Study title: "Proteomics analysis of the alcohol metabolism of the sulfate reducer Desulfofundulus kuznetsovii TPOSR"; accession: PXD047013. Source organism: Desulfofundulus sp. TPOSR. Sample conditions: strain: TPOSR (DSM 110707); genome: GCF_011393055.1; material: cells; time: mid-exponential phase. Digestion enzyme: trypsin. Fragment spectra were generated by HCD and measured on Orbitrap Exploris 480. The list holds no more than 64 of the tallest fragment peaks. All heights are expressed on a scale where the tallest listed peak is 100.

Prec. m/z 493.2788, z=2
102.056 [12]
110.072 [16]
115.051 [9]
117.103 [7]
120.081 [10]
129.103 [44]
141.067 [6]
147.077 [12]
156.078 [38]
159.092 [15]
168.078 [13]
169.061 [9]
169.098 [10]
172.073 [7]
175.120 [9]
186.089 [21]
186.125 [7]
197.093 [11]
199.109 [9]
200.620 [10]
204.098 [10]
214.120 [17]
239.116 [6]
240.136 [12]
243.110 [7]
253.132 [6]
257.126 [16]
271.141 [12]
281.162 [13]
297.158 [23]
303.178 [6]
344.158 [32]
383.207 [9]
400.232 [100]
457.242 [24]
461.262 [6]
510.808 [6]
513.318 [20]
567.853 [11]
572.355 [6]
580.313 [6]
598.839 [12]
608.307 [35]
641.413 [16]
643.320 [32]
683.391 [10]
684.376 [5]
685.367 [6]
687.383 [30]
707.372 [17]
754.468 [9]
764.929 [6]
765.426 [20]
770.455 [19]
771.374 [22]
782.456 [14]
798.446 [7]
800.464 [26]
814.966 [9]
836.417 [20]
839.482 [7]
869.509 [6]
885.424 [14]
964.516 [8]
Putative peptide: ANIDRLVGGA
How sure: secure, 99%
Modified residues: none | Formula: C41H72N14O14 | Precursor error: +7.9 ppm | Matched intensity: 20% | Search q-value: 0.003 | Termini: one end was not made by the enzyme | Order not fixed by the main ion series: A1-N2, R5-L6, G9-A10
Peak labels: 147.077 is y2, 168.078 is b2-H2O, 169.061 is b2-NH3, 186.089 is b2, 204.098 is y3, 281.162 is b3-H2O, 572.355 is y6, 683.391 is b6, 687.383 is y7, 765.426 is b7-NH3, 782.456 is b7, 800.464 is y8, 839.482 is b8